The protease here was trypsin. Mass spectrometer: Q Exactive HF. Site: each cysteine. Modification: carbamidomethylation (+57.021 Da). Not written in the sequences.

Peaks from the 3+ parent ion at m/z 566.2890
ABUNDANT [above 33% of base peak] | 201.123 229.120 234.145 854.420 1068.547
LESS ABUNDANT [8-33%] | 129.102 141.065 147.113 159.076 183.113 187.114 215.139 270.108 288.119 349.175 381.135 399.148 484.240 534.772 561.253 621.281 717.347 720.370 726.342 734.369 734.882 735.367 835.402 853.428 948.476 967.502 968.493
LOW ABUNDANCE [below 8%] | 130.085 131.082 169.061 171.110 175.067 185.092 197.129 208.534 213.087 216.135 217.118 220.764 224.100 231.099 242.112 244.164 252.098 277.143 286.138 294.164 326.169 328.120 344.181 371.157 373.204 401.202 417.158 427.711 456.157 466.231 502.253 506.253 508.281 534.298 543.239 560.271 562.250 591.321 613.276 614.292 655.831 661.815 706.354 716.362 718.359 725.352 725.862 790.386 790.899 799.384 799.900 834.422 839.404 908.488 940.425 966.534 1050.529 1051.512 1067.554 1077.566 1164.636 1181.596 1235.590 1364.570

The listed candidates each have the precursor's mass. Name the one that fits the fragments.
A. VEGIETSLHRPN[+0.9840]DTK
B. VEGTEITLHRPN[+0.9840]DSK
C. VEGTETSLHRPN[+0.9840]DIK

Choice B (VEGTEITLHRPN[+0.9840]DSK). Matches (b and y ions) = 9 for A, 17 for B and 9 for C.

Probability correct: 98%
Fragment ions: 129.102: y1-H2O, 130.085: y1-NH3, 131.082: internal GT-CO, 141.065: internal GT-H2O, 147.113: y1, 159.076: internal GT, 185.092: internal PN[+0.9840]-CO, 197.129: internal IT-H2O, 201.123: a2, 213.087: internal PN[+0.9840], 215.139: internal IT, 216.135: y2-H2O, 217.118: y2-NH3, 229.120: b2, 231.099: internal TE, 234.145: y2, 270.108: internal EGT-H2O, 286.138: b3, 288.119: internal EGT, 344.181: internal TEI, 349.175: y3, 401.202: internal GTEI, 427.711: y7++, 534.772: y9++, 543.239: y5-H2O, 561.253: y5, 591.321: y10++, 655.831: y11++, 706.354: y12++, 717.347: y6, 725.862: y13-H2O++, 734.882: y13++, 790.386: y14-H2O++, 799.384: y14++, 854.420: y7, 967.502: y8, 1050.529: y9-H2O, 1051.512: y9-NH3, 1068.547: y9